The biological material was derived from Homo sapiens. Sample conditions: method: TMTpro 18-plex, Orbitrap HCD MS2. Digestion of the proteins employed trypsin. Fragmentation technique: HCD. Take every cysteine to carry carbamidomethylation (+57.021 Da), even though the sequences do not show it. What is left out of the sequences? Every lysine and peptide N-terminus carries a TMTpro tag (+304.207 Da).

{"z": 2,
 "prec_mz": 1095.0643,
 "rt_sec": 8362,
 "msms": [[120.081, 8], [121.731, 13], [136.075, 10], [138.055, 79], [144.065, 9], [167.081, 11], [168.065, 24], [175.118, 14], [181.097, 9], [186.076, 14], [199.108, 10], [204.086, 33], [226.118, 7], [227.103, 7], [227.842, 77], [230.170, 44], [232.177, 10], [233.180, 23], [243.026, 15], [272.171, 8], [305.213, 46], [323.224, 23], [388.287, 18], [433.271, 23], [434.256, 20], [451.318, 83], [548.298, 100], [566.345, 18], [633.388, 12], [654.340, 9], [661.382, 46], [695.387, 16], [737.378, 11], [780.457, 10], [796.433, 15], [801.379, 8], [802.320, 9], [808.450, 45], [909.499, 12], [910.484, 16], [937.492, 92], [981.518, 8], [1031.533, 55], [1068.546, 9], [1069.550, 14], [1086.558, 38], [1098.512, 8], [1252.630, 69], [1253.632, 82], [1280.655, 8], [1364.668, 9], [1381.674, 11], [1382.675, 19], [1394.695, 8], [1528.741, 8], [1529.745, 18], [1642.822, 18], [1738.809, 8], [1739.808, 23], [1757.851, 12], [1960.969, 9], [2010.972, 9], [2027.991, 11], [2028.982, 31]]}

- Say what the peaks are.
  [(451.318, "y1 +K"), (566.345, "y2 +D"), (695.387, "y3 +E"), (796.433, "y4 +T"), (910.484, "y5 +N"), (981.518, "y6 +A"), (1068.546, "y7 +S"), (1252.630, "y9 +PS"), (1381.674, "y10 +E"), (1528.741, "y11 +F"), (433.271, "b1 +Q"), (548.298, "b2 +D"), (661.382, "b3 +L"), (808.450, "b4 +F"), (937.492, "b5 +E"), (1738.809, "b13"), (633.388, "a3"), (780.457, "a4"), (909.499, "a5"), (1086.558, "prec-NH3^2"), (199.108, "internal EP-CO"), (227.103, "internal EP"), (120.081, "imm(F)"), (305.213, "tag ion"), (1253.632, "y9 M+1")]

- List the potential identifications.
  QDLFEPSSANTEDK
Probability correct: 0.99
Could also be: -

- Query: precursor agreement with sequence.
  The m/z calculates to 1095.0645, so the error is -0.2 ppm.